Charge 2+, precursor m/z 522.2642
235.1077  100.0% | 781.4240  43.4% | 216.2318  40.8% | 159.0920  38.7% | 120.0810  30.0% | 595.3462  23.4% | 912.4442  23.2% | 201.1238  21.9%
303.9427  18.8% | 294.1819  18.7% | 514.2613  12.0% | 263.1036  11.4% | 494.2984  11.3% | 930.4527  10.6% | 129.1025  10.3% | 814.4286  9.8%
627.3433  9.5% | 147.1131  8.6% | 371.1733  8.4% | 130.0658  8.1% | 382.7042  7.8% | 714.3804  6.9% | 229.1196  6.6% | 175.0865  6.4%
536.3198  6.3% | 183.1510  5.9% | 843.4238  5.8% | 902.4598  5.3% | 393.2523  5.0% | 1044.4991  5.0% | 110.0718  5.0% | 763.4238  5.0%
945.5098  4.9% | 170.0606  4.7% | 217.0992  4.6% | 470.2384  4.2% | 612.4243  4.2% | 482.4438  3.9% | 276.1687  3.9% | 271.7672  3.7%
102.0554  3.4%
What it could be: {"DFWTTVFK": "almost certain"}
PTMs: none; Elemental formula: C52H70N10O13; Precursor error: +1.4 ppm; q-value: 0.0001; Species: Mus musculus
What each peak is:
120.0810,imm. F
129.1025,y1-H2O
147.1131,y1
159.0920,imm. W
201.1238,internal TV
235.1077,a2
263.1036,b2
276.1687,y2-H2O
294.1819,y2
382.7042,y6-NH3++
393.2523,y3
494.2984,y4
595.3462,y5
781.4240,y6

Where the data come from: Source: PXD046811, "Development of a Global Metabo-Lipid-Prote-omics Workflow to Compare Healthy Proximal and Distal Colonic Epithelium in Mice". organism=Mus musculus. Sample conditions: genotype: wild type; health: healthy. Peptides were generated by digestion with trypsin. MS2 spectra: HCD, acquired on Q Exactive HF-X.